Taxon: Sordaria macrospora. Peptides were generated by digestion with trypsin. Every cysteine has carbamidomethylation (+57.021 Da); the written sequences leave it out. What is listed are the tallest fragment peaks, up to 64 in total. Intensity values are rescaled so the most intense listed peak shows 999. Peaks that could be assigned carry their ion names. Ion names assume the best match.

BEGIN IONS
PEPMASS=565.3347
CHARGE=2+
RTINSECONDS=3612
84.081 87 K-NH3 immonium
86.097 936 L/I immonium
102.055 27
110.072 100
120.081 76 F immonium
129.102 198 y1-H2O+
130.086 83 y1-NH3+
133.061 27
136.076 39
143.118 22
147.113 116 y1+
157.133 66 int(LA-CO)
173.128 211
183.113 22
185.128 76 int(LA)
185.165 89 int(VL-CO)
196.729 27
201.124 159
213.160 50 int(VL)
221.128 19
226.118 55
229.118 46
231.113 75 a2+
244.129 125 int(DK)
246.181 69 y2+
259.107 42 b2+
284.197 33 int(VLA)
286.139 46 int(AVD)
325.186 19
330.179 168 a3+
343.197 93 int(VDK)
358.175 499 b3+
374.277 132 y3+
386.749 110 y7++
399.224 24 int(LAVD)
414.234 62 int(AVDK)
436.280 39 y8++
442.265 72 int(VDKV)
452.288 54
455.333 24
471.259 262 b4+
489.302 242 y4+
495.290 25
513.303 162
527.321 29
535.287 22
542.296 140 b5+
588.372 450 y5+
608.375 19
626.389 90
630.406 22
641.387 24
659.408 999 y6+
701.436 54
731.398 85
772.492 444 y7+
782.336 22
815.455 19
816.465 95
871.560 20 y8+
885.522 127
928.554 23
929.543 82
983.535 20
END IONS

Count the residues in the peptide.
Peptide length = 10 residues.

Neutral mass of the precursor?
The calculation (m/z − 1.00728) × 2 returns 1128.655 Da.

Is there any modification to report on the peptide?
Yes, specifically cyclisation to pyroglutamate on the N-terminus.

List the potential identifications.
- [Gln->pyro-Glu]-QFVLAVDKVK: high

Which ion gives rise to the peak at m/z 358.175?
That peak, m/z 358.175, is b3+: the first 3 residues (QFV), charge 1+.

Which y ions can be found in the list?
y1, y2, y3, y4, y5, y6, y7 and y8.

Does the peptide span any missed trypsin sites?
The sequence shows 1: after K8.

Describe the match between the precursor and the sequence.
Referenced to the computed m/z of 565.3344, the error is +0.5 ppm.